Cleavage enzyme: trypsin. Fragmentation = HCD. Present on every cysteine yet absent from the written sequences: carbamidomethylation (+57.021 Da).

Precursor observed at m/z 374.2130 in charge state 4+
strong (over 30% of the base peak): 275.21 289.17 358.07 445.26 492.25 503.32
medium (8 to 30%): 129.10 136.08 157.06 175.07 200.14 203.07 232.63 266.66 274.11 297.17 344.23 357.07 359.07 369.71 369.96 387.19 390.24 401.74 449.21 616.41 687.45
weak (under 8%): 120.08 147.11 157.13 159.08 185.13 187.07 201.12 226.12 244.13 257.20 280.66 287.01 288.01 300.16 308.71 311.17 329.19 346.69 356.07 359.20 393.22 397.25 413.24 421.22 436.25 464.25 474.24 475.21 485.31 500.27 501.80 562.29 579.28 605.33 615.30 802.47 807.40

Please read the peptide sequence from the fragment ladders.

Precursor m/z = 374.2130, charge = 4+, neutral mass = 1492.823 Da.

y-ion series, C-terminus onward, starting at 19.018 (water plus a proton):
y1 147.11: +128.09 = K
y2 275.21: +128.10 = K
y3 390.24: +115.03 = D
y4 503.32: +113.08 = L/I
y5 616.41: +113.09 = L/I
y6 687.45: +71.04 = A
y7 802.47: +115.02 = D
From the last y ion to the intact peptide (MH+): 691.36 = a gap that this step does not resolve

b ladder, starting at 1.007 for a proton, read from the N-terminus:
b2 200.14: +199.13 = a gap, perhaps A + K
b3 329.19: +129.05 = E
b4 492.25: +163.06 = Y
b5 605.33: +113.08 = L/I
b7 807.40: +202.07 = a gap, perhaps A + M, or D + S

From b 605.33, y 802.47 and the neutral mass: 87.04 = S

So far the sequence reads <gap 199.13>EYLSDALLDKK, with masses in place of the unread parts. Read L as L or I.

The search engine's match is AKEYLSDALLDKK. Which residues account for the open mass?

199.13 = AK (calculated 199.132)
The whole peptide comes to 1492.814 Da, against 1492.823 measured.

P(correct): 99%
Ion assignments:
129.10  y(1)-H2O
136.08  imm. Y
147.11  y(1)
157.13  internal AL-CO
159.08  internal DA-CO
175.07  internal SD-CO
185.13  internal AL
187.07  internal DA
200.14  b(2)
201.12  internal LS
203.07  internal SD
244.13  internal DK
257.20  y(2)-H2O
274.11  internal SDA
275.21  y(2)
297.17  y(8)+++
300.16  internal DAL
308.71  y(5)++
311.17  b(3)-H2O
329.19  b(3)
344.23  y(6)++
346.69  b(6)++
369.71  precursor-H2O++++
369.96  precursor-H2O++++ 13C
387.19  internal LSDA
390.24  y(3)
401.74  y(7)++
413.24  internal DALL
436.25  y(8)-H2O++
445.26  y(8)++
464.25  a(4)
474.24  b(4)-H2O
485.31  y(4)-H2O
492.25  b(4)
501.80  y(9)++
503.32  y(4)
605.33  b(5)
616.41  y(5)
687.45  y(6)
802.47  y(7)
807.40  b(7)